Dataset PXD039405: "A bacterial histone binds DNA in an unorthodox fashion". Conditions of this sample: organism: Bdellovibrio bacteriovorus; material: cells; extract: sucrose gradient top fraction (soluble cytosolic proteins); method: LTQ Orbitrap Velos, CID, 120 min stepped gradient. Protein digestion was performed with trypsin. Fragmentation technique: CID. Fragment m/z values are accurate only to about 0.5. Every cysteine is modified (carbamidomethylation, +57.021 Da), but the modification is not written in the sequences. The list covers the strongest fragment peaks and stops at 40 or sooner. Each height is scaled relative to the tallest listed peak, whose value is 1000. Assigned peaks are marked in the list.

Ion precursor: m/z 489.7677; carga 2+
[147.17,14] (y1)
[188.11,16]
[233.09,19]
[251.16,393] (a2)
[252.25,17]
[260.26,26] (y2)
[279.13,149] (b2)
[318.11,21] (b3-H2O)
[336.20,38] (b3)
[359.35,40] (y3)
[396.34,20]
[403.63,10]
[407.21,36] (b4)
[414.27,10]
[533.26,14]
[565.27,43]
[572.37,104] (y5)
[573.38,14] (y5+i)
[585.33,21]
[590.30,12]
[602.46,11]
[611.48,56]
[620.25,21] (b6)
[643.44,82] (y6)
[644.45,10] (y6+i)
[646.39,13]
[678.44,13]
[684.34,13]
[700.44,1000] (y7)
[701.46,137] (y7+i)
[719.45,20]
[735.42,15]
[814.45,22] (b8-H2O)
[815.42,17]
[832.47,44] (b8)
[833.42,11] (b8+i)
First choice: DYGANVVLK
Reliability: 0.99
Molecular formula: C44H71N11O14; Intensity explained: 86%; Cleavages seen: 6 of 8; Protein match: Threonine ammonia-lyase (B9G79_13350, A0A1Z3NAI7); Organism: Bdellovibrio bacteriovorus